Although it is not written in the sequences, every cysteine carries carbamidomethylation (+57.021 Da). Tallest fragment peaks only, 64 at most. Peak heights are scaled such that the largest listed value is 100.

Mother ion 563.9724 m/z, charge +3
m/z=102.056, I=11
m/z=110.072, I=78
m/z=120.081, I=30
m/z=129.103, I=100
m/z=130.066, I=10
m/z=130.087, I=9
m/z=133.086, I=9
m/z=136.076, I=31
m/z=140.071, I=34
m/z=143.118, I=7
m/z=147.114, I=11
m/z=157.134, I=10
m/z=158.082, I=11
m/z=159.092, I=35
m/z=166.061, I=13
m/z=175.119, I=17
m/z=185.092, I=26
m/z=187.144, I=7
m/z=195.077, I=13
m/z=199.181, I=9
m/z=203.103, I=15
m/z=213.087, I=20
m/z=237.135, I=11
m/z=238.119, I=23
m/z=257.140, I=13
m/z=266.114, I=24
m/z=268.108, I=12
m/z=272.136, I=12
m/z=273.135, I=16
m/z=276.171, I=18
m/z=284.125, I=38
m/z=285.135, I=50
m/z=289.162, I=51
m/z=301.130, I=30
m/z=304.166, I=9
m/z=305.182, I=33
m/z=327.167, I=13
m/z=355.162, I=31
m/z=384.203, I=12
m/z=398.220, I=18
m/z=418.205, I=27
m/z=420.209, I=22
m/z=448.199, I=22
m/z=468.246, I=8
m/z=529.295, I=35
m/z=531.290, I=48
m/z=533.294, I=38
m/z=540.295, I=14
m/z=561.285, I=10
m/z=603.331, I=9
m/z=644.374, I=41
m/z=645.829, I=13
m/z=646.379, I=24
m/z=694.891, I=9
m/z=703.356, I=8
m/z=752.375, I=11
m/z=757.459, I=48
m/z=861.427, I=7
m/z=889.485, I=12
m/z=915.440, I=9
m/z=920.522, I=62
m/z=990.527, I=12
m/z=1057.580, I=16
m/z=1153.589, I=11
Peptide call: ETAAIFHYLIIENR
Certainty: 99%
Calculated mass: 1688.8886 Da
Backbone bonds with an ion: 9 of 13
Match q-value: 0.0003
Taxon: Homo sapiens
Precursor neutral mass: 1688.895 Da
Residues the ladder does not order: E1-A3, A4-F6
Fragment matches: a1 102.06; immonium H 110.07; immonium F 120.08; immonium Y 136.08; y1 175.12; a2 203.10; b2-H2O 213.09; y4-H2O²⁺ 257.14; y2-NH3 272.14; internal-HY-CO 273.14; b3-H2O 284.13; internal-FH 285.14; y2 289.16; internal-HY 301.13; b4-H2O 355.16; internal-IFH 398.22; y3 418.21; internal-FHY 448.20; b5-H2O 468.25; y8²⁺ 529.30; y4 531.29; internal-IFHY 561.29; y5 644.37; y11²⁺ 694.89; b7-H2O 752.38; y6 757.46; b8-H2O 915.44; y7 920.52; y8 1057.58

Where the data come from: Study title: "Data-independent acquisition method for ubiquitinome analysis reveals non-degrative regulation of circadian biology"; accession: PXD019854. The material is from Homo sapiens. Experimental condition: strain: U2OS; material: cells; treatment: MG132 (proteasome inhibitor); dose: 10 µM; time: 4 h; medium: DMEM with 10% fetal bovine serum; extract: diGly (K-ε-GG) antibody enrichment; fraction: pool P2. Peptides were produced with trypsin as the protease. Precursors were fragmented using HCD; instrument: Q Exactive.